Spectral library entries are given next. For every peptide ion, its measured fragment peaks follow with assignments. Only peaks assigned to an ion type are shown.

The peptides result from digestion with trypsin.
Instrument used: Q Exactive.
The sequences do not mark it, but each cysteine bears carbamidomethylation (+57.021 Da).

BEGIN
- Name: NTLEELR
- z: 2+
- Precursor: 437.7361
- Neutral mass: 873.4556
m/z;I(rel);Ion
760.420;12;y6
659.372;93;y5
546.290;100;y4
529.265;8;y4-NH3
528.275;17;y4-H2O
417.245;39;y3
399.237;6;y3-H2O
372.176;7;int LEE
288.203;52;y2
271.176;15;y2-NH3
259.094;4;int EE
243.135;10;int LE
225.124;14;int LE-H2O
216.098;19;b2
215.139;14;int TL
198.087;17;b2-H2O
197.129;29;int TL-H2O
188.103;38;a2
187.144;16;int TL-CO
175.119;49;y1
158.092;23;y1-NH3
102.055;15;Imm-E
END
Posterior probability: 99%